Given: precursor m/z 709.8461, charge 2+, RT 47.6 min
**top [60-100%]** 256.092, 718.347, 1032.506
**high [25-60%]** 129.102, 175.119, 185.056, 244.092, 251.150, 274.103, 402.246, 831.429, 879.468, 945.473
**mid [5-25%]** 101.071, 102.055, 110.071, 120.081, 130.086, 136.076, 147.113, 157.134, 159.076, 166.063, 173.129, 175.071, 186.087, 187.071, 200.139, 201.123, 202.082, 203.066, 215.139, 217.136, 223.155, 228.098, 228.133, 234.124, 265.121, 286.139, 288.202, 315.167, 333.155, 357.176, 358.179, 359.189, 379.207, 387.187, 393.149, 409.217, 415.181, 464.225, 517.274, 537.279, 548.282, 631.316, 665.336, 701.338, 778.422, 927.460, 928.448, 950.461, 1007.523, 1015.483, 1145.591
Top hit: DSALSNLSNDNIR
How sure: very high, 99%
Mods: none
Elemental formula: C56H95N19O24
Monoisotopic mass: 1417.6797 Da
Error: -1.5 ppm
Bond coverage: 11 of 12
Stretches of unproven order: D1-S2
Peak assignments:
175.119 y1
288.202 y2
402.246 y3
517.274 y4
631.316 y5
718.347 y6
831.429 y7
945.473 y8
1032.506 y9
1145.591 y10
203.066 b2
274.103 b3
387.187 b4
927.460 y8-H2O
928.448 y8-NH3
1015.483 y9-NH3
185.056 b2-H2O
256.092 b3-H2O
175.071 a2
359.189 a4
159.076 SA internal
173.129 LS-CO internal
200.139 NL-CO internal
201.123 LS internal
202.082 SN internal
228.133 NL internal
315.167 LSN internal

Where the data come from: The sample was prepared from Drosophila melanogaster. Cleaved with trypsin. The fragmentation method was HCD, and the measurements were made on Q Exactive.